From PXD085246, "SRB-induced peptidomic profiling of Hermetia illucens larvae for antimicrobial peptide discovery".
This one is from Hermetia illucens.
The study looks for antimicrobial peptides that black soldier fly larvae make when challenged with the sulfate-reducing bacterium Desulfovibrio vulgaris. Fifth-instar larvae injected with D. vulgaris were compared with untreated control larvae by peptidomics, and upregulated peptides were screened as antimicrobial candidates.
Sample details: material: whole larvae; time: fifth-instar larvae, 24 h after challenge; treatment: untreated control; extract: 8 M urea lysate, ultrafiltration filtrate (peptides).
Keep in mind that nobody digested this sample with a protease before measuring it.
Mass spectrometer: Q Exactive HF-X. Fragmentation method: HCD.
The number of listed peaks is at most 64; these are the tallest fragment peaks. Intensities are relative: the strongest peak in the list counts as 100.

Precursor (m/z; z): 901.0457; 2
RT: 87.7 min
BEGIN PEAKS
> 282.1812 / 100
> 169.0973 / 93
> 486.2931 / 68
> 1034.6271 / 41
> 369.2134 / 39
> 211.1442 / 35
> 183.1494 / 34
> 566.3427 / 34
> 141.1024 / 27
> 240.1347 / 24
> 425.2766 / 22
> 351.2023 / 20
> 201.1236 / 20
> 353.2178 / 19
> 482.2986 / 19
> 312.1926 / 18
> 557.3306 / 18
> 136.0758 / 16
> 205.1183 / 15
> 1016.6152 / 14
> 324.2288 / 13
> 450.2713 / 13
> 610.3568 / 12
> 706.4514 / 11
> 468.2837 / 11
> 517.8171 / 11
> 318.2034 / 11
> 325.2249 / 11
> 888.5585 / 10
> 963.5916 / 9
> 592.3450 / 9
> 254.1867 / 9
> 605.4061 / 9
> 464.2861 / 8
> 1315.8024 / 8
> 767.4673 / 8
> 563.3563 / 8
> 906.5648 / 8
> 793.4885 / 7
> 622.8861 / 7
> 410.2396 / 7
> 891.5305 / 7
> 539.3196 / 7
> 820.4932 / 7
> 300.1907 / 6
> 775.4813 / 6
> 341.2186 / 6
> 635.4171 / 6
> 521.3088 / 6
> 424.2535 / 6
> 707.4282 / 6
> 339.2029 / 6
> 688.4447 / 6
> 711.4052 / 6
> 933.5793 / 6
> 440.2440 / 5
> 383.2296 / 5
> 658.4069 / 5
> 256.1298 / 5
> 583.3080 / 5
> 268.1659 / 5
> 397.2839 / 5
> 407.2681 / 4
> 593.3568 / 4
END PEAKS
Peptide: TPILPLASIGAPIAPALSV, confident
Monoisotopic mass: 1800.0761 Da; Precursor error: +0.4 ppm; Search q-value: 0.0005; Observed mass: 1800.077 Da
Assigned peaks: y2 at 205.1183, y3 at 318.2034, y5 at 486.2931, y6 at 557.3306, y8 at 767.4673, b3 at 312.1926, b4 at 425.2766, b6 at 635.4171, b7 at 706.4514, b8 at 793.4885, b9 at 906.5648, b10 at 963.5916, b11 at 1034.6271, b14 at 1315.8024, y3-H2O at 300.1907, y5-H2O at 468.2837, y6-H2O at 539.3196, y9-H2O at 820.4932, b4-H2O at 407.2681, b7-H2O at 688.4447, b9-H2O at 888.5585, b11-H2O at 1016.6152, a4 at 397.2839, int(APA) at 240.1347, int(PLA) at 282.1812, int(PIL) at 324.2288, int(IGAP) at 339.2029, int(APIA) at 353.2178, int(PLAS) at 369.2134, int(PIAPA) at 450.2713, int(PLASI) at 482.2986, int(PIAPAL) at 563.3563, int(PILPLA) at 605.4061